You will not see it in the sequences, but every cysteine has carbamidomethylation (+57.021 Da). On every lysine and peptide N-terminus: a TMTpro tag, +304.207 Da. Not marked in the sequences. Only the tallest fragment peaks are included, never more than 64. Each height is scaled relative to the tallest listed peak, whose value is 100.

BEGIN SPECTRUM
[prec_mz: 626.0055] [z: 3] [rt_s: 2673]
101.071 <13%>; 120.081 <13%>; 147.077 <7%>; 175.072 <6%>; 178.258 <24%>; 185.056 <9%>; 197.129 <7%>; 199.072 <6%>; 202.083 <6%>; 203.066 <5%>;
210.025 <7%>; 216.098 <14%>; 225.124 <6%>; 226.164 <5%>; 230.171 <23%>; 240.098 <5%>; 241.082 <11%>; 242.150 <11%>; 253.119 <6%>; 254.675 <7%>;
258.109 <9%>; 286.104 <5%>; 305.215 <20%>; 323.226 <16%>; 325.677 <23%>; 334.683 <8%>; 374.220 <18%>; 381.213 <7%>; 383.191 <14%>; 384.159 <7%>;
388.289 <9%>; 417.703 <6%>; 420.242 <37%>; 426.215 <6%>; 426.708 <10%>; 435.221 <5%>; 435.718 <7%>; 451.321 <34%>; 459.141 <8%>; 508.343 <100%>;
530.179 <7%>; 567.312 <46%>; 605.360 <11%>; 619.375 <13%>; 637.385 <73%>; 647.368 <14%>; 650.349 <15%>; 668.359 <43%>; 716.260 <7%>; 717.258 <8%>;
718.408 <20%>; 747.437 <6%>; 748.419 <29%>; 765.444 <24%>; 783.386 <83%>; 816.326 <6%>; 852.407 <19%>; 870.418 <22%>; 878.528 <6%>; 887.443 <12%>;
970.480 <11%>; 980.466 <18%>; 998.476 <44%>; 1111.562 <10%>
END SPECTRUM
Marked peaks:
Imm-Q	101.071
Imm-F	120.081
internal DS-CO	175.072
internal DS-H2O	185.056
internal DS	203.066
internal SQ	216.098
y1²⁺	226.164
internal QE-H2O	240.098
internal QL	242.150
y2²⁺	254.675
internal QE	258.109
tag ion	305.215
y4-H2O²⁺	374.220
b1	420.242
y1	451.321
y2	508.343
b2	567.312
y3-H2O	619.375
y3	637.385
b3-H2O	650.349
b3	668.359
y4-H2O	747.437
y4-NH3	748.419
y4	765.444
b4	783.386
b5-H2O	852.407
b5	870.418
y5	878.528
a6	970.480
b6-H2O	980.466
b6	998.476
b7	1111.562
Shortlist:
1. DFTDSQLQEGK (99%)
Mods: only the fixed ones
Formula: C69[13C]14H132N16[15N]4O28
Calculated mass: 1874.9871 Da
Precursor error: +4.0 ppm
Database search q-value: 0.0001
Protein match: Transgelin (Tagln, P37804)
Residues: 162-172

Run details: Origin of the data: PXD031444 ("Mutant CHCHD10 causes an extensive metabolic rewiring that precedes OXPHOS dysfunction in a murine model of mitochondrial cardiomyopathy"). Source species: Mus musculus. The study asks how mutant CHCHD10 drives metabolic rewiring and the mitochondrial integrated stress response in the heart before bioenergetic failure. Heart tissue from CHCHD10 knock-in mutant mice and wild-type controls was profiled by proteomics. Sample details: material: heart. Protease: trypsin. Acquired on Orbitrap Fusion Lumos with HCD.